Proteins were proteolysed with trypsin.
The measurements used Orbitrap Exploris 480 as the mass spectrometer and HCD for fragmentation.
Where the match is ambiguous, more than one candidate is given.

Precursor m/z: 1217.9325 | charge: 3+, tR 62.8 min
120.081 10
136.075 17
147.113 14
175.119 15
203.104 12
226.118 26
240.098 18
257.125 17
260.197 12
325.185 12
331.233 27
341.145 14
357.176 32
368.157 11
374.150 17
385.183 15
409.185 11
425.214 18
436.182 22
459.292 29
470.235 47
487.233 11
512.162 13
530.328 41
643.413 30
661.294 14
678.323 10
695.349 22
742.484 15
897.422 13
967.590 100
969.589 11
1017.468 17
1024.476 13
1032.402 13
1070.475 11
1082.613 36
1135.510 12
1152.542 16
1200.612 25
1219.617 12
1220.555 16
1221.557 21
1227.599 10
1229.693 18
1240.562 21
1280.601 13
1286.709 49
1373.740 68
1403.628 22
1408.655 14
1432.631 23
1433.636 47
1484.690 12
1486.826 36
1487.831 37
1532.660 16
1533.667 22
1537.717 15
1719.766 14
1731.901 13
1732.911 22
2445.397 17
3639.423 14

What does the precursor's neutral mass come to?
The calculation (m/z − 1.00728) × 3 returns 3650.776 Da.

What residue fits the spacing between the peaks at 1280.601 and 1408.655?
The step is 128.054; glutamine (Q) has residue mass 128.059 and matches it.

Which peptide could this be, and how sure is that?
LAGNNPQGGSQQQQQQQQNMLSGFDPQVLAQALK
Est. probability: 99%

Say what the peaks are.
120.081 = immonium F, 147.113 = y1, 226.118 = internal PQ, 257.125 = internal QQ, 260.197 = y2, 325.185 = internal PQV, 331.233 = y3, 341.145 = internal DPQ, 374.150 = internal QNM, 385.183 = internal QQQ, 459.292 = y4, 470.235 = b5, 487.233 = internal QNML, 530.328 = y5, 643.413 = y6, 678.323 = b7-NH3, 695.349 = b7, 742.484 = y7, 967.590 = y9, 1024.476 = b11, 1082.613 = y10, 1135.510 = b12-NH3, 1152.542 = b12, 1229.693 = y11, 1280.601 = b13, 1286.709 = y12, 1373.740 = y13, 1408.655 = b14, 1486.826 = y14, 1487.831 = y14 iso1, 1731.901 = y16, 1732.911 = y16 iso1

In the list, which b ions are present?
b5, b7, b11, b12, b13 and b14.

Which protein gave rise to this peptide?
Cruciferin CRU1 (CRU1, P33525, Brassica napus), residues 231 to 264; number of other genes with the same peptide: 6.

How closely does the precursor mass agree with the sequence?
Against the calculated m/z of 1217.9359, the error is -2.8 ppm.

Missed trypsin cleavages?
Missed cleavages: none.